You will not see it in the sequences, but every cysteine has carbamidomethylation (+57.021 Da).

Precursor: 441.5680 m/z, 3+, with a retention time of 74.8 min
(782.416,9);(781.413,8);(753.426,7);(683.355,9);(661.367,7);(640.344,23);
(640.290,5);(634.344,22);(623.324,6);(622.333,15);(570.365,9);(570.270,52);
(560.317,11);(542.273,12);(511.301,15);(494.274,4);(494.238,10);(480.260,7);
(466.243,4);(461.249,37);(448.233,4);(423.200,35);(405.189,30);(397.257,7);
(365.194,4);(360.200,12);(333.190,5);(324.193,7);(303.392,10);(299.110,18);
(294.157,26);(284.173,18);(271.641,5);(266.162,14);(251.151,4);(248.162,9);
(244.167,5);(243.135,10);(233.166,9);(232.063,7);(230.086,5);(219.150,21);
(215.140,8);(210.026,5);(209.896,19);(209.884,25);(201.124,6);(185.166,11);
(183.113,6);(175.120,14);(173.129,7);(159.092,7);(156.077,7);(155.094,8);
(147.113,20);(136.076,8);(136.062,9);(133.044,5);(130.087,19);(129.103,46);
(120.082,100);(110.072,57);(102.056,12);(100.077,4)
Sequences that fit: {"(fo)-HKEFLENLHK": "moderate", "HK(fo)EFLENLHK": "very weak"}
Protein's organism: Drosophila melanogaster
Precursor neutral mass: 1321.682 Da
Annotation for the first candidate: 147.113 y(1), 284.173 y(2), 397.257 y(3), 511.301 y(4), 640.344 y(5), 753.426 y(6), 294.157 b(2), 423.200 b(3), 570.270 b(4), 683.355 b(5), 129.103 y(1)-H2O, 130.087 y(1)-NH3, 494.274 y(4)-NH3, 622.333 y(5)-H2O, 405.189 b(3)-H2O, 266.162 a(2), 542.273 a(4), 215.140 internal LE-CO, 243.135 internal LE, 251.151 internal LH, 365.194 internal NLH, 494.238 internal ENLH, 102.056 imm E, 110.072 imm H, 120.082 imm F

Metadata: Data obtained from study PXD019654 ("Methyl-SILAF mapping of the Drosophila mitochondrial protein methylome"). The sample under study is from Drosophila melanogaster. Proteins were subjected to digestion with trypsin. Fragmentation technique: HCD.